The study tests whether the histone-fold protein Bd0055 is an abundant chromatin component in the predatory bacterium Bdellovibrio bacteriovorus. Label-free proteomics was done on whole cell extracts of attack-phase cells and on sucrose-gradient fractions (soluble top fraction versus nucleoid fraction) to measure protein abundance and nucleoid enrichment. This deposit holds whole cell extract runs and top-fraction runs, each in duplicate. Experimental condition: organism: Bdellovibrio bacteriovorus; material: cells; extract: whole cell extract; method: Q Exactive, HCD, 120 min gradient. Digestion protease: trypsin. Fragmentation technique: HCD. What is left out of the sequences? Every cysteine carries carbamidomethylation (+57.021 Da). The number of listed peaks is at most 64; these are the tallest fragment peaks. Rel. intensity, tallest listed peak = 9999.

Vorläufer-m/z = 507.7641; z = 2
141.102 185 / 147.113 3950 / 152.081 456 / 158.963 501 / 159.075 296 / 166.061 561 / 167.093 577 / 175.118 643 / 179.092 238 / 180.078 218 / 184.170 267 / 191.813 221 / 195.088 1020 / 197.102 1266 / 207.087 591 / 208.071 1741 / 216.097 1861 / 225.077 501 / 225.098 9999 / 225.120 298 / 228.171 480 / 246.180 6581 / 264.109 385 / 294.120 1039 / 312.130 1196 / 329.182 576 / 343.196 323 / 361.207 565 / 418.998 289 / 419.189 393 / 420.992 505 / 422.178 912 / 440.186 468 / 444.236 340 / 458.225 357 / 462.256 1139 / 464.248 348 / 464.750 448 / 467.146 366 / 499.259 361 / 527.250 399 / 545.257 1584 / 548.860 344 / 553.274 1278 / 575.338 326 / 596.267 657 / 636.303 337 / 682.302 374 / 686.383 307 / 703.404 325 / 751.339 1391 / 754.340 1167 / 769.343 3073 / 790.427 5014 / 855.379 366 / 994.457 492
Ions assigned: 147.113 -> y1 +K, 246.180 -> y2 +V, 361.207 -> y3 +D, 462.256 -> y4 +T, 575.338 -> y5 +I, 703.404 -> y6 +Q, 790.427 -> y7 +S, 464.248 -> y8^2+ +H, 225.098 -> b2 +SH, 312.130 -> b3 +S, 440.186 -> b4 +Q, 553.274 -> b5 +I, 769.343 -> b7 +TD, 228.171 -> y2-18, 343.196 -> y3-18, 207.087 -> b2-18, 294.120 -> b3-18, 422.178 -> b4-18, 636.303 -> b6-18, 751.339 -> b7-18, 197.102 -> a2, 216.097 -> internal SQ, 329.182 -> internal SQI, 458.225 -> internal QITD
Top candidate: SHSQITDVK
Estimated probability: 0.99
Theoretical neutral mass: 1013.5142 Da; Explained intensity: 72%; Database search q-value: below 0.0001; From protein: Uncharacterized protein (Bd3066, Q6MIT2); Precursor neutral mass: 1013.514 Da; Residues the ladder does not order: none